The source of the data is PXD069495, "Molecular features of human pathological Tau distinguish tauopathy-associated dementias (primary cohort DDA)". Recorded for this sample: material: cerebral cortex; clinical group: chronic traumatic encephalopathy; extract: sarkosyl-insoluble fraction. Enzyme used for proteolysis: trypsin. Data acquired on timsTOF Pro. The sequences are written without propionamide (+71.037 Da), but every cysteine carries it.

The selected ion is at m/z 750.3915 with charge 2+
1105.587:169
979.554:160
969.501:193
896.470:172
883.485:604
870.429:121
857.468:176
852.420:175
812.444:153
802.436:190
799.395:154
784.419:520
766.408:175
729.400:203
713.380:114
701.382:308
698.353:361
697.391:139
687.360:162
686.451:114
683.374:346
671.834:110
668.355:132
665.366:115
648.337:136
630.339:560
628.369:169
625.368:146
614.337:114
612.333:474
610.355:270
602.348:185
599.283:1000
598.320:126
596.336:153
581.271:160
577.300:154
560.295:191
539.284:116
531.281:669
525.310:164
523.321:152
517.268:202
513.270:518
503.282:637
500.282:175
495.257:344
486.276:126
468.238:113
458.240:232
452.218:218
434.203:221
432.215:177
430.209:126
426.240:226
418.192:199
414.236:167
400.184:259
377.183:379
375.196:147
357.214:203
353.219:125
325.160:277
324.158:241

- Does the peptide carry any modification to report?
  No, there is none to report.

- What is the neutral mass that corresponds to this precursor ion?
  With 1.00728 as the proton mass, (m/z − 1.00728) × 2 = 1498.768 Da.

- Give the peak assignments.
  y3	324.158
y5	452.218
y6	599.283
y7	698.353
y8	799.395
y9	870.429
y10	969.501
b5	418.192
b6	531.281
b7	630.339
b8	701.382
b9	802.436
b12	1105.587
y4-H2O	377.183
y5-H2O	434.203
y6-H2O	581.271
y9-H2O	852.420
b5-H2O	400.184
b6-H2O	513.270
b7-H2O	612.333
b8-H2O	683.374
b9-H2O	784.419
b10-H2O	883.485
a6	503.282
a7	602.348
VSGI internal	357.214

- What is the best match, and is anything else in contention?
  * SSVSGIVATVFGATGF (secure)